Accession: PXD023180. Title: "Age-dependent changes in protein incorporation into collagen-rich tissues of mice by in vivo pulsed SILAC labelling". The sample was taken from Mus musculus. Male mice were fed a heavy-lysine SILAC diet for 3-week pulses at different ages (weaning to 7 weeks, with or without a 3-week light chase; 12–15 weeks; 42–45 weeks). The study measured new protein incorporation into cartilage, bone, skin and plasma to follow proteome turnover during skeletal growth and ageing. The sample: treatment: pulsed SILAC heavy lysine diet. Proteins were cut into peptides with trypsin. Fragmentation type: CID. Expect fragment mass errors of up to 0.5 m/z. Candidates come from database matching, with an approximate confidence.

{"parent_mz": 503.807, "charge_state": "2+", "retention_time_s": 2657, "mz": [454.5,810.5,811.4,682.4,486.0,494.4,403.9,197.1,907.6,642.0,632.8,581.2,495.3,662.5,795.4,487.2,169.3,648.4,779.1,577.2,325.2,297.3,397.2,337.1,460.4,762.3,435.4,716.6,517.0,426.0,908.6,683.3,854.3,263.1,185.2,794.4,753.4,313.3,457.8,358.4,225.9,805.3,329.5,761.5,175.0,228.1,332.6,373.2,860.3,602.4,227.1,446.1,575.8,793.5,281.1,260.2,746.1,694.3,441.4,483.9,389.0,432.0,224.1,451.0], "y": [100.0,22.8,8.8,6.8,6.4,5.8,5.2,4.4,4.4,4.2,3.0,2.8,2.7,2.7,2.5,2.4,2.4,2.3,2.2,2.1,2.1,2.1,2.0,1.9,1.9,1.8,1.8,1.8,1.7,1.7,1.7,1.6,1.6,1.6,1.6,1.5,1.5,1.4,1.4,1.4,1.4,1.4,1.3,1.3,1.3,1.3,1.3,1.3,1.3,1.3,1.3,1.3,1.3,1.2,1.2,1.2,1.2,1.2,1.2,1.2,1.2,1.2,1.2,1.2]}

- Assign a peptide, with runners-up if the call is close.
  {"VPGATMLLAK[+6.0201]": 0.99}

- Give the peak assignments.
  197.1  b2
297.3  a4
325.2  b4
454.5  y9 2+
682.4  y6
683.3  y6 isotope
810.5  y8
811.4  y8 isotope
907.6  y9
908.6  y9 isotope

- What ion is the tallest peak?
  mz=454.5; ion=y9 2+; description=the last 9 residues (PGATMLLAK), charge 2+